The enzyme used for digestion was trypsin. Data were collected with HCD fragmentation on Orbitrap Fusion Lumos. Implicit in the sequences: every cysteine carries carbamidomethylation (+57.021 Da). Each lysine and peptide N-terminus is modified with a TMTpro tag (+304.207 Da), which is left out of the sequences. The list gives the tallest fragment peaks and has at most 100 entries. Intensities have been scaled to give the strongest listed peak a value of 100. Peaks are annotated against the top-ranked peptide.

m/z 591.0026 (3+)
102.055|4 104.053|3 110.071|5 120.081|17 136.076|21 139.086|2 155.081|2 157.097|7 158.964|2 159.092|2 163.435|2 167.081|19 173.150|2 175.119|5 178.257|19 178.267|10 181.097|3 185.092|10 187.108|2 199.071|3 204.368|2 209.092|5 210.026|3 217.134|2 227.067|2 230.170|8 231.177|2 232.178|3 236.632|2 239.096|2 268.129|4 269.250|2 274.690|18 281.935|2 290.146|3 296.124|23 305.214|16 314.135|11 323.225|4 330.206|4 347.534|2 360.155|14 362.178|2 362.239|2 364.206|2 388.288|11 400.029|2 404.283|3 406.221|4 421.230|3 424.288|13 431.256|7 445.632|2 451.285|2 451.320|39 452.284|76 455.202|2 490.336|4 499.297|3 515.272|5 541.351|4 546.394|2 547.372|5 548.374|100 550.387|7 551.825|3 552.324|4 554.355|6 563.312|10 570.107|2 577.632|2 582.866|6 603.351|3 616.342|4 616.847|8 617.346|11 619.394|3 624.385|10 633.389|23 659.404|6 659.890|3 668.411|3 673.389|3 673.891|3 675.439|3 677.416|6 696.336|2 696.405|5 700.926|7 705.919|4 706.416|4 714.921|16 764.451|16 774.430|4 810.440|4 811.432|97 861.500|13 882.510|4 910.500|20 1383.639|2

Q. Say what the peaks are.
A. 102.055 (imm(E)), 120.081 (imm(F)), 157.097 (internal-PS-CO), 167.081 (internal-PS-H2O), 185.092 (internal-PS), 274.690 (y2 2+), 296.124 (internal-PSE-H2O), 305.214 (whole tag), 314.135 (internal-PSE), 330.206 (y3-H2O 2+), 360.155 (internal-PFD), 424.288 (a1), 431.256 (y5 2+), 451.320 (y1), 452.284 (b1), 548.374 (y2), 659.404 (y3-H2O), 668.411 (a3), 677.416 (y3), 696.405 (b3), 764.451 (y4), 811.432 (b4), 861.500 (y5), 882.510 (a5), 910.500 (b5)

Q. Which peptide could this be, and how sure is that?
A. FPFDVPSEPK (0.99)